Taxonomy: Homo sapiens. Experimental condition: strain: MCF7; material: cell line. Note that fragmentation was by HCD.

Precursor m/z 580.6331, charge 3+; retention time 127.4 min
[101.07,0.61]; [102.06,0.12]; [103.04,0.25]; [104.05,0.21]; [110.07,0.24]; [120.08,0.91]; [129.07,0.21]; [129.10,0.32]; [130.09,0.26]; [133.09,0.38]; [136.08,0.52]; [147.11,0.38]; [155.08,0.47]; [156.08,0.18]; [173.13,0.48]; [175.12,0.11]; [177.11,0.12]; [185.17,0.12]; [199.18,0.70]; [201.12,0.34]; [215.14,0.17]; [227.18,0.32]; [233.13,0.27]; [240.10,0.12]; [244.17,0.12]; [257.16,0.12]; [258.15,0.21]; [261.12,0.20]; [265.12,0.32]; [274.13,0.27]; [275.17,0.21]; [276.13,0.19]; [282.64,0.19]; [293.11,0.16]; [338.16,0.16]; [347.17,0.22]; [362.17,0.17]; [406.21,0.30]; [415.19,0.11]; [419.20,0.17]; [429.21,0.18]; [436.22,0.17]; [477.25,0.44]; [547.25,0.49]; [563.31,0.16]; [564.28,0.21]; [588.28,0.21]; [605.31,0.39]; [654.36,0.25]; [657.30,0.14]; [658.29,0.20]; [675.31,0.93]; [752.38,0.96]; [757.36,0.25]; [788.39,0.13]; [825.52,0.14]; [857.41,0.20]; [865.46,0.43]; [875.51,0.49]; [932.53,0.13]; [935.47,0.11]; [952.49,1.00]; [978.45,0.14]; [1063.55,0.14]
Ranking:
* PYTGQQISLFQAMQK (99%)
Modifications: none; Calculated monoisotopic mass: 1738.8712 Da; Precursor error: +3.6 ppm; Share of listed intensity explained: 65%; Order taken from the database: P1-Y2
Ion assignments: 101.07 = Q immonium; 104.05 = M immonium; 120.08 = F immonium; 129.10 = y1-18; 130.09 = y1-17; 136.08 = Y immonium; 147.11 = y1; 173.13 = int IS-28; 201.12 = int IS; 233.13 = a2; 257.16 = y2-18; 258.15 = y2-17; 261.12 = b2; 265.12 = int YT; 275.17 = y2; 276.13 = int FQ; 347.17 = int FQA; 362.17 = b3; 406.21 = y3; 415.19 = int TGQQ; 419.20 = b4; 477.25 = y4; 547.25 = b5; 588.28 = y5-17; 605.31 = y5; 657.30 = b6-18; 658.29 = b6-17; 675.31 = b6; 752.38 = y6; 788.39 = b7; 857.41 = b8-18; 865.46 = y7; 935.47 = y8-17; 952.49 = y8